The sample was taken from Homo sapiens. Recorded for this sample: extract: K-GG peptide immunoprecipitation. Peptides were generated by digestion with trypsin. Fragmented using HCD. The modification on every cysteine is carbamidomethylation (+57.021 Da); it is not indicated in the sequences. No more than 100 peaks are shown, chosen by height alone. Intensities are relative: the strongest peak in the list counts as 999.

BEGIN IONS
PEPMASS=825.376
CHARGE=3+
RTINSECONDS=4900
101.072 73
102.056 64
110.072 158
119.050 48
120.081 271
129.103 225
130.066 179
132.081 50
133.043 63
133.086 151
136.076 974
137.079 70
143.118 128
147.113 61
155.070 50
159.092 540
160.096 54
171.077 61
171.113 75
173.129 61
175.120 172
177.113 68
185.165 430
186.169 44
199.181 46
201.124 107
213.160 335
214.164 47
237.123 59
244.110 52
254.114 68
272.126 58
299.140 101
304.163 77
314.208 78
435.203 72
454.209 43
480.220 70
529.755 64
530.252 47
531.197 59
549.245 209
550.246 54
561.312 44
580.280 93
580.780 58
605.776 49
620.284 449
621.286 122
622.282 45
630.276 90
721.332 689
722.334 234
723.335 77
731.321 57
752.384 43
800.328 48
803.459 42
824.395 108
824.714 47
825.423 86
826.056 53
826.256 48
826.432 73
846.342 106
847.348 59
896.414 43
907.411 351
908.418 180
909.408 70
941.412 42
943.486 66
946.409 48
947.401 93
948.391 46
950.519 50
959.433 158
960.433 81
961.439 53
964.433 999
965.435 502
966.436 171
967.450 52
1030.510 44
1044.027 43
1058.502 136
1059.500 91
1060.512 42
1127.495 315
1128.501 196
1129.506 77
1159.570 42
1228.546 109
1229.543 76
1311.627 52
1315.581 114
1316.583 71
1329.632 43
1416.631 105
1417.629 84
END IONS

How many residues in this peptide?
21 residues long.

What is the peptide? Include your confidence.
1. [+42.0106]-LVSSPCCIVTSTYGWTANMER, probability 0.99

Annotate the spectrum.
175.12 is y1+, 304.16 is y2+, 435.20 is y3+, 549.25 is y4+, 620.28 is y5+, 721.33 is y6+, 907.41 is y7+, 454.21 is y7++, 964.43 is y8+, 1127.50 is y9+, 1228.55 is y10+, 1315.58 is y11+, 1416.63 is y12+, 846.34 is b7+, 959.43 is b8+, 1058.50 is b9+, 947.40 is y8-NH3+, 605.78 is y10-H2O++, 1329.63 is b12-H2O+, 314.21 is a3+, 1030.51 is a9+, 173.13 is int. VT-CO, 185.17 is int. IV-CO, 201.12 is int. VT, 213.16 is int. IV, 244.11 is int. GW, 254.11 is int. SSP-H2O, 272.13 is int. SSP, 630.28 is int. PCCIV, 731.32 is int. PCCIVT, 102.06 is imm(E), 133.04 is imm(C(cam)), 136.08 is imm(Y), 159.09 is imm(W), 137.08 is imm(Y) isotope, 160.10 is imm(W) isotope, 186.17 is int. IV-CO isotope, 214.16 is int. IV isotope, 550.25 is y4+ isotope, 621.29 is y5+ isotope, 722.33 is y6+ isotope, 723.34 is y6+ 2nd isotope, 847.35 is b7+ isotope, 908.42 is y7+ isotope, 960.43 is b8+ isotope, 961.44 is b8+ 2nd isotope, 965.44 is y8+ isotope, 966.44 is y8+ 2nd isotope, 1059.50 is b9+ isotope, 1060.51 is b9+ 2nd isotope, 1128.50 is y9+ isotope, 1129.51 is y9+ 2nd isotope, 1229.54 is y10+ isotope, 1316.58 is y11+ isotope, 1417.63 is y12+ isotope